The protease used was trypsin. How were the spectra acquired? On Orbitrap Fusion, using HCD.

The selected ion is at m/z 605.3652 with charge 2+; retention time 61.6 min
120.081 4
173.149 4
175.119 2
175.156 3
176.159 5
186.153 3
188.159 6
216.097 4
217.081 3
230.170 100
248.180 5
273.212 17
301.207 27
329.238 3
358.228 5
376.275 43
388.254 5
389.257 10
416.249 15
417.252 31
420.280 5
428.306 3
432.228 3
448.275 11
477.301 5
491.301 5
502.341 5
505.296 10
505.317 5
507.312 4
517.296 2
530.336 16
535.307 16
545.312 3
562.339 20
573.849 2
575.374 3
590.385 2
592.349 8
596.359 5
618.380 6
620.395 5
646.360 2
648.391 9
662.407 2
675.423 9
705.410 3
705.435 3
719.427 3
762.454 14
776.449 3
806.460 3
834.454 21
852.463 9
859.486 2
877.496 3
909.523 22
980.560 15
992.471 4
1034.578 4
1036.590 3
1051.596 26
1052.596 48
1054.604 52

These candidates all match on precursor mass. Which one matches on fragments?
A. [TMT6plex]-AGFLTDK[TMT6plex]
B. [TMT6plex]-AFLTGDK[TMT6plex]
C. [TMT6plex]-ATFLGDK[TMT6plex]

Choice A, [TMT6plex]-AGFLTDK[TMT6plex].

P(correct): 90%
Ion assignments:
230.170	intact tag
376.275	y1
301.207	b1
909.523	y6
834.454	b6
273.212	a1
505.296	b3
592.349	y3
618.380	b4
491.301	y2
358.228	b2
477.301	a3
596.359	precursor-H2O++
120.081	imm F
719.427	b5
705.435	y4
806.460	a6
590.385	a4
Apparently also in the isolation window: [TMT6plex]-AFSLGEK[TMT6plex], charge 2, m/z 605.37; its peaks: b2 448.275, y2 505.317, b3 535.307, y3 562.339, b4 648.391, y4 675.423, b5 705.410, y5 762.454